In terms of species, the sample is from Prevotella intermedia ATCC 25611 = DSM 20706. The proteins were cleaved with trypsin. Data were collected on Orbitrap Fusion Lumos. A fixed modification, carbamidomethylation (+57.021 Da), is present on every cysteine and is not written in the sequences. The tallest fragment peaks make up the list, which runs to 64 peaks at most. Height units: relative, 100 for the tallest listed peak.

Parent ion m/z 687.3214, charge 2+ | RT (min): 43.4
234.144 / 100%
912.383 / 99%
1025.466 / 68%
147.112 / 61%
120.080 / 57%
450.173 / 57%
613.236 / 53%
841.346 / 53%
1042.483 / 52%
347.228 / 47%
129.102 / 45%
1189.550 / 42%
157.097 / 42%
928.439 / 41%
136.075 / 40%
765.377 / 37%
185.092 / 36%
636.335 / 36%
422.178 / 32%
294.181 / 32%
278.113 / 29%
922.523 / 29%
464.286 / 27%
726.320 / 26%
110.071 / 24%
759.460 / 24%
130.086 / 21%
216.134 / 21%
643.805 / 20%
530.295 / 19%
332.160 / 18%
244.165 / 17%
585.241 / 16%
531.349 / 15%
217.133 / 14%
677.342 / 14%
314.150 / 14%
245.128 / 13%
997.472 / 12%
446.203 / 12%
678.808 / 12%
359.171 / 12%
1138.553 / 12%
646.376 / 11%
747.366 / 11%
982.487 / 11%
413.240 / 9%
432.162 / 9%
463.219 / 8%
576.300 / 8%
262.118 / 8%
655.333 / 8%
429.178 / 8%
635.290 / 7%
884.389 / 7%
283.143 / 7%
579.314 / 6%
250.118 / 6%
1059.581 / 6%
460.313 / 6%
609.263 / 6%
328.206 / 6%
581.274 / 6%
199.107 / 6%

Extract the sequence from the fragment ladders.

A precursor at m/z 687.3214 with charge 2+ means a neutral mass of 1372.628 Da.

y series, reading in from the C-terminus, initial value water plus a proton (19.018):
y1 147.112: +128.094 = K
y2 294.181: +147.069 = F
y4 464.286: +170.105 = a mass that would fit A + V, or G + L/I
y5 579.314: +115.028 = D
y6 636.335: +57.021 = G
y7 765.377: +129.042 = E
y8 928.439: +163.062 = Y
y9 1042.483: +114.044 = N
y10 1189.550: +147.067 = F
Final y -> MH+: 184.09 = a mass that would fit P + S

b ladder, starting at 1.007 for a proton, read from the N-terminus:
b2 185.092: +184.085 = a mass that would fit P + S
b3 332.160: +147.068 = F
b4 446.203: +114.043 = N
b5 609.263: +163.060 = Y

Sequence with mass gaps: [gap 184.085]FNYEGD[gap 170.105]FK.

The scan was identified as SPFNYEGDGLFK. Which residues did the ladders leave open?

184.085 = SP (calculated 184.085)
170.105 = GL (calculated 170.106)
Whole peptide: calculated 1372.630 Da, measured 1372.628.

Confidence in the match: 99%
Peak annotations: y(1) 147.112, y(2) 294.181, y(4) 464.286, y(5) 579.314, y(6) 636.335, y(7) 765.377, y(8) 928.439, y(9) 1042.483, y(10) 1189.550, y(11)(2+) 643.805, b(2) 185.092, b(3) 332.160, b(4) 446.203, b(5) 609.263, y(1)-H2O 129.102, y(1)-NH3 130.086, y(7)-H2O 747.366, y(11)-NH3(2+) 635.290, b(3)-H2O 314.150, b(4)-NH3 429.178, a(2) 157.097, a(5) 581.274, parent-NH3(2+) 678.808, PF-CO internal 217.133, PF internal 245.128, NY-CO internal 250.118, FN internal 262.118, NY internal 278.113, PFN internal 359.171, imm(F) 120.080, imm(Y) 136.075